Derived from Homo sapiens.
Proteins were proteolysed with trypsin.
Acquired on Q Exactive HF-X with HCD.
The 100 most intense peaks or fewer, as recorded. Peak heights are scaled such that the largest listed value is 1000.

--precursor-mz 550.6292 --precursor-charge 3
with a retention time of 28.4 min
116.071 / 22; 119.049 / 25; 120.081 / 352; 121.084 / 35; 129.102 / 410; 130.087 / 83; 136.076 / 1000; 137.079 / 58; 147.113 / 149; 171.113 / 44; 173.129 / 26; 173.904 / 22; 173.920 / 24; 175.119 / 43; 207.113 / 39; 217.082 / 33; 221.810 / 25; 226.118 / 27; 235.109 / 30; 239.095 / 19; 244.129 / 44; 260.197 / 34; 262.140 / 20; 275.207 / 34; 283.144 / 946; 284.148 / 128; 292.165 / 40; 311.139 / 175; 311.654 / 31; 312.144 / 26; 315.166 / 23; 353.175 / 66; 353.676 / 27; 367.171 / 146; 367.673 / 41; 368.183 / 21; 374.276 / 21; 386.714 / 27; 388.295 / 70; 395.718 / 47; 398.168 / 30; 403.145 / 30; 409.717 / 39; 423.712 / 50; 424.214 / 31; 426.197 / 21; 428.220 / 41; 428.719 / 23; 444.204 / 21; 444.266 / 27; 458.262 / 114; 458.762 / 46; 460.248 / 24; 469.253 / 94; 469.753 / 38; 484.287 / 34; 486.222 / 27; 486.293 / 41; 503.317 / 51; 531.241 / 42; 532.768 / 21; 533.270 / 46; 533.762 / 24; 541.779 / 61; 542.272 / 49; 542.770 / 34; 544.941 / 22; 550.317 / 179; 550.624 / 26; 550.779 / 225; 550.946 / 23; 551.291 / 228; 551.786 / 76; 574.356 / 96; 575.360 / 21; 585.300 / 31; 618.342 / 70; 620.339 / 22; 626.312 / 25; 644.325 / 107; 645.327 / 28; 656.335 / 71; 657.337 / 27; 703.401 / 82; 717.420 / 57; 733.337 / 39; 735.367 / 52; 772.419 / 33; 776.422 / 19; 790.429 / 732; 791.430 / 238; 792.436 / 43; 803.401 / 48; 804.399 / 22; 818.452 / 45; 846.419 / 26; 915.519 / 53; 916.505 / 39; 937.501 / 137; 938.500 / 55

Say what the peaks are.
147.113 [y1 +K], 275.207 [y2 +K], 374.276 [y3 +V], 503.317 [y4 +E], 618.342 [y5 +D], 717.420 [y6 +V], 818.452 [y7 +T], 915.519 [y8 +P], 458.262 [y8++], 292.165 [b2 +YK], 620.339 [b5 +QSL], 735.367 [b6 +D], 368.183 [b6++], 129.102 [y1-H2O], 130.087 [y1-NH3], 486.293 [y4-NH3], 136.076 [Imm-Y], 137.079 [Imm-Y 13C], 458.762 [y8++ 13C]

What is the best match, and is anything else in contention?
YKQSLDPTVDEVKK, probability 99%
Likely interfering peptide: YFSEADKIK, charge 2, m/z 550.78; its peaks: 260.197 [y2], 311.139 [b2], 388.295 [y3], 398.168 [b3], 574.356 [y5], 703.401 [y6], 790.429 [y7], 937.501 [y8]